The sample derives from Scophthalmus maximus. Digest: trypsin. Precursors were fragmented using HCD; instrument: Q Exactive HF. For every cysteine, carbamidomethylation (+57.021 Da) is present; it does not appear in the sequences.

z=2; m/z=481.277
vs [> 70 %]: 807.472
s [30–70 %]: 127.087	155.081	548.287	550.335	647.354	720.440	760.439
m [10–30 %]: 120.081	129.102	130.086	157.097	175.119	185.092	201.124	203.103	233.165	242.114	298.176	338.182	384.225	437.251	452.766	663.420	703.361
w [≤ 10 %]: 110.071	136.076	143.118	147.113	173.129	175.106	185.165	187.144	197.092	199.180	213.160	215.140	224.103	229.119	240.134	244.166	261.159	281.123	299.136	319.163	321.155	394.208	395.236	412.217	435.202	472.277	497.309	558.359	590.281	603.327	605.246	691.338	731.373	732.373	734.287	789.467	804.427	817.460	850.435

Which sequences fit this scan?
GPSGLLVYR (very strong)

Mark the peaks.
y1 +R at 175.119; y2 +Y at 338.182; y3 +V at 437.251; y4 +L at 550.335; y5 +L at 663.420; y6 +G at 720.440; y7 +S at 807.472; y8²⁺ +P at 452.766; b2 +GP at 155.081; b3 +S at 242.114; b4 +G at 299.136; b5 +L at 412.217; y2-NH3 at 321.155; y7-H2O at 789.467; y7-H2O²⁺ at 395.236; b3-H2O at 224.103; b4-H2O at 281.123; b5-H2O at 394.208; a2 at 127.087; a5 at 384.225; prec-H2O²⁺ at 472.277; int(PS-CO) at 157.097; int(PS) at 185.092; int(LV-CO) at 185.165; int(LV) at 213.160; imm Y at 136.076

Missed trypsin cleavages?
None were missed.

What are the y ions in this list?
y1, y2, y3, y4, y5, y6, y7 and y8.

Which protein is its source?
cytochrome-b5 reductase (LOC118314980, A0A8D3CEF9), residues 223 to 231; number of other genes with the same peptide: 1.